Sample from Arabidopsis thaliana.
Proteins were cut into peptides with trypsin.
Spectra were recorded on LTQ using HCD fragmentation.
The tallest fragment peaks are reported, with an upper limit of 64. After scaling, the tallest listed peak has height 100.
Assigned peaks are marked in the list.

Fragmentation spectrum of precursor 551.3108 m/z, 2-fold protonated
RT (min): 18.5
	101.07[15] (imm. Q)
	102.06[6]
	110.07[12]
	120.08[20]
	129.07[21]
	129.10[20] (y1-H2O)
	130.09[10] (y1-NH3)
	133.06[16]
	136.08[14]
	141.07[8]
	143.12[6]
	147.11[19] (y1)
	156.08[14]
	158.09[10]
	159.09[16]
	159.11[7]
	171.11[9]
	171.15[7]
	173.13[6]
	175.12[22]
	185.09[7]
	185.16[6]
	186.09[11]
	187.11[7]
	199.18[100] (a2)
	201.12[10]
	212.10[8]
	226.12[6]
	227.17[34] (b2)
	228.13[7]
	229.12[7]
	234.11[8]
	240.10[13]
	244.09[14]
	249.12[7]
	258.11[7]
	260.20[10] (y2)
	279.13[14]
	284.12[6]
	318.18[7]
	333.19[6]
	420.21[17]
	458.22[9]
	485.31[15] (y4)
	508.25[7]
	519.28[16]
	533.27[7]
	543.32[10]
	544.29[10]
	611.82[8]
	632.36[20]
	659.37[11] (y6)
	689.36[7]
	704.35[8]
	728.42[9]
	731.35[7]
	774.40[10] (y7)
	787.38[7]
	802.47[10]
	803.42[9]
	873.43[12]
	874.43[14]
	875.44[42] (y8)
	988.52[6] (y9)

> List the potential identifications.
ILTDSSPQLK - confident, 99%